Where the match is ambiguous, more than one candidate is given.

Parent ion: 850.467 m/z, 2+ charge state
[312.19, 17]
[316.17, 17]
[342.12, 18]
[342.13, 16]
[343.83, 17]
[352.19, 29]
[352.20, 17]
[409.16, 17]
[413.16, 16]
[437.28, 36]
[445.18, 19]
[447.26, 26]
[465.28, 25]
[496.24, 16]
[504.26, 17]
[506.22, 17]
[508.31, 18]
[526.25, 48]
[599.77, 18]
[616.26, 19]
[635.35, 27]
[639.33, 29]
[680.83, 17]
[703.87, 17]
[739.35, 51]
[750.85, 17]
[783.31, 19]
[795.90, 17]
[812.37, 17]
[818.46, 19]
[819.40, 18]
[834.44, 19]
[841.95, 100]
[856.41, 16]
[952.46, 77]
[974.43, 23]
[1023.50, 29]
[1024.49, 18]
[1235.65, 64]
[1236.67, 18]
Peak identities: 508.31 is y4, 1235.65 is y11, 352.19 is b3 +HIT, 465.28 is b4 +L, 703.87 is b13²⁺, 504.26 is y9-NH3²⁺, 447.26 is b4-H2O, 437.28 is a4, 841.95 is prec-NH3²⁺
Match: HITLPNLTNTSLTFK
Confidence: 90%
PTMs: none | Molecular formula: C77H126N20O23 | Bonds covered: 4 of 14 | Measured neutral mass: 1698.919 Da

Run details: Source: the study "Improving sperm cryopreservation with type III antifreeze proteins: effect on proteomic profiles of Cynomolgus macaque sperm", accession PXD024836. Experimental condition: organism: Macaca fascicularis; material: sperm. The enzyme used for digestion was trypsin. The instrument used was timsTOF Pro.